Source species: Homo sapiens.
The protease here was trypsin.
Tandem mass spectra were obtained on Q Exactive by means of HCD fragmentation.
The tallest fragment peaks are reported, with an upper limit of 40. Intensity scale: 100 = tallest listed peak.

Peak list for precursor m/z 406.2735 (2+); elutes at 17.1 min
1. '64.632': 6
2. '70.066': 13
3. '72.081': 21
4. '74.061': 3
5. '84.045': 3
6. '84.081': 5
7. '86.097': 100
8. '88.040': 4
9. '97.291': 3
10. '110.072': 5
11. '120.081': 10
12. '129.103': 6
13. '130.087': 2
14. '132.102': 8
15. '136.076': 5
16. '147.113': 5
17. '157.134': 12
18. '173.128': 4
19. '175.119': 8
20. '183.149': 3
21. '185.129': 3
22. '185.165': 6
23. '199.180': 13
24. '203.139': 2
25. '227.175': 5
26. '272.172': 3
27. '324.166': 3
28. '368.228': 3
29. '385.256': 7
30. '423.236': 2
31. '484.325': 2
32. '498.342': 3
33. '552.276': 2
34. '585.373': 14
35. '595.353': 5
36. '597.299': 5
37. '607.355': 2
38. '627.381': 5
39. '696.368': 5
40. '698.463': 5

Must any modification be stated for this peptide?
Modifications to report: none.

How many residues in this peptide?
The peptide is 7 residues long.

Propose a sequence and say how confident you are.
ILTVPLR
Match confidence: 0.98

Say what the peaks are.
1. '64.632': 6 [unknown]
2. '70.066': 13 [imm P]
3. '72.081': 21 [imm V]
4. '74.061': 3 [imm T]
5. '84.045': 3 [unknown]
6. '84.081': 5 [unknown]
7. '86.097': 100 [imm L/I]
8. '88.040': 4 [unknown]
9. '97.291': 3 [unknown]
10. '110.072': 5 [unknown]
11. '120.081': 10 [unknown]
12. '129.103': 6 [unknown]
13. '130.087': 2 [unknown]
14. '132.102': 8 [unknown]
15. '136.076': 5 [unknown]
16. '147.113': 5 [unknown]
17. '157.134': 12 [unknown]
18. '173.128': 4 [unknown]
19. '175.119': 8 [y1]
20. '183.149': 3 [unknown]
21. '185.129': 3 [unknown]
22. '185.165': 6 [unknown]
23. '199.180': 13 [a2]
24. '203.139': 2 [unknown]
25. '227.175': 5 [b2]
26. '272.172': 3 [unknown]
27. '324.166': 3 [unknown]
28. '368.228': 3 [y3-NH3]
29. '385.256': 7 [y3]
30. '423.236': 2 [unknown]
31. '484.325': 2 [y4]
32. '498.342': 3 [unknown]
33. '552.276': 2 [unknown]
34. '585.373': 14 [y5]
35. '595.353': 5 [unknown]
36. '597.299': 5 [unknown]
37. '607.355': 2 [unknown]
38. '627.381': 5 [unknown]
39. '696.368': 5 [unknown]
40. '698.463': 5 [y6]

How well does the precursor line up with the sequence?
Calculated m/z 406.2736 implies an error of -0.3 ppm.

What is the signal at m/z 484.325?
The annotation at m/z 484.325 is y4, which stands for the last 4 residues (VPLR), charge 1+.

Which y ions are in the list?
y1, y3, y4, y5 and y6.